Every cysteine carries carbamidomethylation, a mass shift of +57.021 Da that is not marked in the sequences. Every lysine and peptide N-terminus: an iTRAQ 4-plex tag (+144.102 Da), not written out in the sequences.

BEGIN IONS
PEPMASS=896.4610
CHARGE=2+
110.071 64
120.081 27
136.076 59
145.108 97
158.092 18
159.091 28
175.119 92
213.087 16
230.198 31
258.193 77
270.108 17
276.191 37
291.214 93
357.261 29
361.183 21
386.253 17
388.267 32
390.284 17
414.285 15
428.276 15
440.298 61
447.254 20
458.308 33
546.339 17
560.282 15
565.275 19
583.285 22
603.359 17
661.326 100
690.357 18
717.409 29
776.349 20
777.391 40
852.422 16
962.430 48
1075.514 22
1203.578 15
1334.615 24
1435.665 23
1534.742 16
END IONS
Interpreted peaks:
ion	m/z
y6	661.33
whole tag	145.11
y1	175.12
b1	258.19
b3-H2O	440.30
y8	962.43
b3	458.31
a1	230.20
b2	357.26
b5	717.41
immonium W	159.09
y11	1334.62
y12	1435.67
y9	1075.51
y7	776.35
y1-NH3	158.09
y13	1534.74
y10	1203.58
y5	560.28
Proposed peptides:
1) LVTMQIWDTAGQER, 0.98
Modified residues: only the fixed ones
Elemental formula: C75[13C]3H126N21[15N]O24S
Matched intensity: 56%
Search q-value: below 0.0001

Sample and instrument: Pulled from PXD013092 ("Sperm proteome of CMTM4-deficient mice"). The sample was taken from Mus musculus. Sample conditions: material: sperm; itraq mix: Cmtm4 knockout and wild type. The enzyme used for digestion was trypsin. Which instrument? Q Exactive.